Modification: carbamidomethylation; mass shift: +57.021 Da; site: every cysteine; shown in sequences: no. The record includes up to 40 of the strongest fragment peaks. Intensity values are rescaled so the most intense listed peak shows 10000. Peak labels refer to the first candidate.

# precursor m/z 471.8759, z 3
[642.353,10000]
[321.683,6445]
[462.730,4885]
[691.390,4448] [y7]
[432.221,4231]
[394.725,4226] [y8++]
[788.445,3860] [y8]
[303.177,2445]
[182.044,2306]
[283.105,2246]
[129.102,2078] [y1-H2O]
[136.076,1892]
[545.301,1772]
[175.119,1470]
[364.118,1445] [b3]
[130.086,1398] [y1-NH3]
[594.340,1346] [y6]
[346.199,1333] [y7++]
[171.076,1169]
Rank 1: DM(+15.99)TM(+15.99)DPPGPHGVK - good
Elemental formula: C58H92N16O21S2; Monoisotopic mass: 1412.6064 Da; Precursor mass error: -0.4 ppm; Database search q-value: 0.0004; Protein: Aconitate hydratase (LOC101248455, A0A3Q7J2T1); Taxon: Solanum lycopersicum

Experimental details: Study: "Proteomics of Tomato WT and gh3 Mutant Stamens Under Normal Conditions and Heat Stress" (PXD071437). Biological source: Solanum lycopersicum. Experimental condition: strain: Micro-Tom; material: stamens from 10 mm floral buds. Protein digestion was performed with trypsin. The experiment used Q Exactive as its mass spectrometer.